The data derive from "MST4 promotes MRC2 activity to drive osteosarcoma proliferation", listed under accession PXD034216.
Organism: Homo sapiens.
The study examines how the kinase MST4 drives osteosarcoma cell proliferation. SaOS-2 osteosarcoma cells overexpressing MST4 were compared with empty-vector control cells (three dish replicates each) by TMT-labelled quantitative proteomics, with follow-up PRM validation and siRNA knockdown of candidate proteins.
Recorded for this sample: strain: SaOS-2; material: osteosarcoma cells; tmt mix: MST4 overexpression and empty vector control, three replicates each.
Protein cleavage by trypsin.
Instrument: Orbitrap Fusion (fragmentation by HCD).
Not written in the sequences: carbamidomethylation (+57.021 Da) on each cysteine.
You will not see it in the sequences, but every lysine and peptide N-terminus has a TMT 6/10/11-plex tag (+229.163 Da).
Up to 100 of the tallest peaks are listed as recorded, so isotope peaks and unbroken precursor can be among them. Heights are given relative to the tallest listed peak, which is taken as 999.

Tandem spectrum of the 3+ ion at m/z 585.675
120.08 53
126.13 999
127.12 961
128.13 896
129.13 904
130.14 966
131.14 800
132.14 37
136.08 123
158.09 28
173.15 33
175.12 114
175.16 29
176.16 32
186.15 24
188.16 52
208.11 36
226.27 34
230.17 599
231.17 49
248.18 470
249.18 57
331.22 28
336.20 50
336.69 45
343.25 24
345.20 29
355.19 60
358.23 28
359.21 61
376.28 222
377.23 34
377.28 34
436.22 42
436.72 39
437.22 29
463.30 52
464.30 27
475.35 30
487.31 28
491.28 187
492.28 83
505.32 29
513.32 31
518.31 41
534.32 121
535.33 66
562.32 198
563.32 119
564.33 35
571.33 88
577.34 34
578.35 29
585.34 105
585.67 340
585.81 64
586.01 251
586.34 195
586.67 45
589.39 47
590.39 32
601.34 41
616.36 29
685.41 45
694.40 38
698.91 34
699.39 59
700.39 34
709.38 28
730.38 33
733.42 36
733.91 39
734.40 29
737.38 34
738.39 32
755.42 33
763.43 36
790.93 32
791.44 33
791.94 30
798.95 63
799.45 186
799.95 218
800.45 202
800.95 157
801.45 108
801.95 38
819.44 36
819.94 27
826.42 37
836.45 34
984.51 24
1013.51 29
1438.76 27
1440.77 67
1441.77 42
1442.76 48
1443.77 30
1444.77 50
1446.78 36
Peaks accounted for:
mz,ion
376.28,y1 +K
505.32,y2 +E
513.32,y4++ +YK
698.91,y7++ +LEE
359.21,b1 +E
601.34,b3 +LE
730.38,b4 +E
487.31,y2-H2O
331.22,a1
585.67,prec+++
136.08,imm. Y
230.17,intact tag
126.13,reporter
127.12,reporter
128.13,reporter
129.13,reporter
130.14,reporter
131.14,reporter
132.14,reporter isotope
231.17,intact tag isotope
377.28,y1 isotope
586.01,prec+++ isotope
Call: ELEEYKEK (good)
Modifications: only the fixed ones | Molecular formula: C71[13C]12H134N13[15N]3O24 | Calculated monoisotopic mass: 1754.0071 Da | Bonds covered: 5 of 7 | Taxon: Homo sapiens | Observed mass: 1754.003 Da | Order not shown by the fragments: L2-E3, Y5-K6